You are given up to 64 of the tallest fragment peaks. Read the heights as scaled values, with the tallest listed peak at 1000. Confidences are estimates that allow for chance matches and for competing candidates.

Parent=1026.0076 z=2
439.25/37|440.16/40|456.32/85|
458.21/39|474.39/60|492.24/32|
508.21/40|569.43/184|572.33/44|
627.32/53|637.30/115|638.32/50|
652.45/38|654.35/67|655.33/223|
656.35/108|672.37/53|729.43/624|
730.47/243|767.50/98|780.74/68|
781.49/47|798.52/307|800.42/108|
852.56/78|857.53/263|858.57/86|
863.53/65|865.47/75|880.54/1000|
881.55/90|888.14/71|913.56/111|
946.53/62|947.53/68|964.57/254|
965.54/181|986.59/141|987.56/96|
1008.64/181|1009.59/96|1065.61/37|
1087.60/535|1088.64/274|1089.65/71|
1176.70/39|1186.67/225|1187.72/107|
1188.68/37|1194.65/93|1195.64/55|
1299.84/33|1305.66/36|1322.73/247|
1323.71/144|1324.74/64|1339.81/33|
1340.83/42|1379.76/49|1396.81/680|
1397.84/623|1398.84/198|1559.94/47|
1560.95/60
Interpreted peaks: 456.32 [y3-H2O], 492.24 [b4], 627.32 [a5], 637.30 [b5-H2O], 655.33 [b5], 656.35 [b5 M+1], 729.43 [y6], 730.47 [y6 M+1], 857.53 [y7], 858.57 [y7 M+1], 865.47 [b7], 888.14 [y15++], 946.53 [b8-H2O], 947.53 [b8-NH3], 964.57 [b8], 965.54 [b8 M+1], 986.59 [y8], 987.56 [y8 M+1], 1065.61 [b9], 1087.60 [y9], 1088.64 [y9 M+1], 1176.70 [b10-H2O], 1186.67 [y10], 1187.72 [y10 M+1], 1194.65 [b10], 1195.64 [b10 M+1], 1299.84 [y11], 1305.66 [b11-NH3], 1322.73 [b11], 1323.71 [b11 M+1], 1379.76 [y12-NH3], 1396.81 [y12], 1397.84 [y12 M+1]
First choice: FESQYPIVTEQPSAE(cam)IR (prob. 70%)

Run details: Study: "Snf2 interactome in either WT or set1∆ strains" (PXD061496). This one is from Saccharomyces cerevisiae. The proteins underwent trypsin digestion. Instrument: Orbitrap Fusion. Fragments were measured at unit resolution, so match them within 0.5 m/z.